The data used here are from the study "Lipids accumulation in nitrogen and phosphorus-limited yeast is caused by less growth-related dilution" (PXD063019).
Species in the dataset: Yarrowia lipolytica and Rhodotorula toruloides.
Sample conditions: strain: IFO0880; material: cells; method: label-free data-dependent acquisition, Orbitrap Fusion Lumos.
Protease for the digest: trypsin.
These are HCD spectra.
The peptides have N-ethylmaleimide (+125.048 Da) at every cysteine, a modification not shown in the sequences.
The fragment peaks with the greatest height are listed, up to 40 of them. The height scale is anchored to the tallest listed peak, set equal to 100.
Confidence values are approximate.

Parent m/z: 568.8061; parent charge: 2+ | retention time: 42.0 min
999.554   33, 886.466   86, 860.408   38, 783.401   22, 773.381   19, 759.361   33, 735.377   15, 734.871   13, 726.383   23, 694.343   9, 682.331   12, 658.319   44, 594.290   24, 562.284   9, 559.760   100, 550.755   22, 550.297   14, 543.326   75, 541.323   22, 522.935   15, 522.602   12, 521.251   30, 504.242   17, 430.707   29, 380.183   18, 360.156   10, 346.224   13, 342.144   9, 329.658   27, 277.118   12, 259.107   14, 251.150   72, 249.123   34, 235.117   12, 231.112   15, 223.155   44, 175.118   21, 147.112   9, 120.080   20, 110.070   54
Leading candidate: HLLDDPSLAR
Probability correct: 99%
Could also be: none in contention
Modified residues: none
Mass error: -0.8 ppm
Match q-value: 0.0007
Residues the ladder does not order: P6-A9
Identified fragments: 110.070 H immonium; 175.118 y(1); 223.155 a(2); 251.150 b(2); 346.224 b(3)-H2O; 543.326 y(5); 594.290 b(5); 773.381 y(7); 886.466 y(8); 999.554 y(9)